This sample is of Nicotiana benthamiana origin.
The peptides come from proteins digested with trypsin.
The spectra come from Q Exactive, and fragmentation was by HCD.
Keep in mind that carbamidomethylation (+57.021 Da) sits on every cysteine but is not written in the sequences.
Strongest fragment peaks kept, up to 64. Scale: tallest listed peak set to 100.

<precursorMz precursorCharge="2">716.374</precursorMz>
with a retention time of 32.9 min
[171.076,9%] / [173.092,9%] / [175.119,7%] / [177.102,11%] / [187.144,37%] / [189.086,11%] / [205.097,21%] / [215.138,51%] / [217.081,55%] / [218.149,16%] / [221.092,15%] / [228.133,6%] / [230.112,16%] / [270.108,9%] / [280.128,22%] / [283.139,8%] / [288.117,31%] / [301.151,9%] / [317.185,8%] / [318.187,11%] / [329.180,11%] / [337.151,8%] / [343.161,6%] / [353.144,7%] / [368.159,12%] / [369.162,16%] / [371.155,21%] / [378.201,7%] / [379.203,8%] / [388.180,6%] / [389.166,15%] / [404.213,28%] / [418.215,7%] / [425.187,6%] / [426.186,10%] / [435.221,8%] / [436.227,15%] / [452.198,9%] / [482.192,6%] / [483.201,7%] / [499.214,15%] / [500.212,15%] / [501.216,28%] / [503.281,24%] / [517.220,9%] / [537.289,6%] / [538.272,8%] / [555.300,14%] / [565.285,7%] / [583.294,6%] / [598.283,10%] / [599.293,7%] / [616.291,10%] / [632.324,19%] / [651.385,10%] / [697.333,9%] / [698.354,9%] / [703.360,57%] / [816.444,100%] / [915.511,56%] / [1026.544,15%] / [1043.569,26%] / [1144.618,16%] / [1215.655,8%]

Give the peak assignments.
218.149 y2 +AK; 404.213 y4 +GE; 503.281 y5 +V; 632.324 y6 +E; 703.360 y7 +A; 816.444 y8 +L; 915.511 y9 +V; 1043.569 y10 +Q; 1144.618 y11 +T; 1215.655 y12 +A; 217.081 b2 +TD; 288.117 b3 +A; 389.166 b4 +T; 517.220 b5 +Q; 616.291 b6 +V; 329.180 y3-H2O; 1026.544 y10-NH3; 270.108 b3-H2O; 371.155 b4-H2O; 499.214 b5-H2O; 598.283 b6-H2O; 189.086 a2; 173.092 internal AT; 228.133 internal QV; 230.112 internal TQ; 283.139 internal ATQ-H2O; 301.151 internal ATQ

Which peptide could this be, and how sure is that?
{"TDATQVLAEVGEAK": "highly likely"}

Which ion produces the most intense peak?
Peak at m/z 816.444, assigned y8: the last 8 residues (LAEVGEAK), charge 1+.